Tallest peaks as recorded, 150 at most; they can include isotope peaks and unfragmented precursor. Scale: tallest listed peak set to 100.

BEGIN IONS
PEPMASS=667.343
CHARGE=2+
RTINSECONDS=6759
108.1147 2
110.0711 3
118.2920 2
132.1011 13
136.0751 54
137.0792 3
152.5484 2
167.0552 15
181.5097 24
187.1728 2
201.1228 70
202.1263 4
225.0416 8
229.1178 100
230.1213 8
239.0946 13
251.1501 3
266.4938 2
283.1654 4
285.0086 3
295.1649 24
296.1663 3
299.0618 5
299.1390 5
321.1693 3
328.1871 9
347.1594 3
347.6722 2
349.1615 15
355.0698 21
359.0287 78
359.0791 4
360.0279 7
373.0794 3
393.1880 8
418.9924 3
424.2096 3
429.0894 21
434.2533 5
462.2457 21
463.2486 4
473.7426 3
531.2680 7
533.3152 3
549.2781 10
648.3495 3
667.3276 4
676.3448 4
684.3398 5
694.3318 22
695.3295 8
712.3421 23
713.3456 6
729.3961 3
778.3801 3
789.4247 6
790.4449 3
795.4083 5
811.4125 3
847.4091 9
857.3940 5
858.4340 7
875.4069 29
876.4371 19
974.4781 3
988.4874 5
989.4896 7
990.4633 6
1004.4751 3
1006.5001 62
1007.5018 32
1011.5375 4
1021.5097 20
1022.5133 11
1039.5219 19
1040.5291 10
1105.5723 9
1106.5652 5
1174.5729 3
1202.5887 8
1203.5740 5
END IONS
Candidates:
#1 DLVPNHLSYYL (prob. 99%)
PTMs: none
Elemental formula: C63H92N14O18
Calculated mass: 1332.6714 Da
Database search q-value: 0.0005
Source protein: Leucine--tRNA ligase, cytoplasmic (LARS1, Q9P2J5)
Location: 676-686
Species: Homo sapiens
Neutral mass: 1332.671 Da
Specificity: one end was not made by the enzyme
Order not fixed by the main ion series: D1-L2, P4-N5, S8-Y9
Ion assignments: 229.1178 -> b2, 201.1228 -> a2, 1006.5001 -> y8, 136.0751 -> imm(Y), 1007.5018 -> y8+i, 295.1649 -> y2, 712.3421 -> internal-PNHLSY, 462.2457 -> internal-PNHL, 1021.5097 -> b9-H2O, 1039.5219 -> b9, 349.1615 -> internal-PNH, 132.1011 -> y1, 1022.5133 -> b9-H2O+i, 549.2781 -> internal-PNHLS, 1040.5291 -> b9+i, 1105.5723 -> y9, 328.1871 -> b3, 1202.5887 -> b10, 230.1213 -> b2+i, 858.4340 -> b8-H2O, 989.4896 -> y8-NH3, 713.3456 -> internal-PNHLSY+i, 789.4247 -> b7, 988.4874 -> y8-H2O, 795.4083 -> y6, 463.2486 -> internal-PNHL+i, 202.1263 -> a2+i, 676.3448 -> b6, 251.1501 -> internal-HL, 137.0792 -> imm(Y)+i, 110.0711 -> imm(H), 648.3495 -> a6, 296.1663 -> y2+i

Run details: Species sampled: Homo sapiens. Sample conditions: strain: HEK293T; material: cells; genotype: overexpression of FLAG-tagged LARS; extract: anti-FLAG affinity purification, in-gel digest of LARS band. The digestion used trypsin. Mass spectrometer used: Orbitrap Eclipse.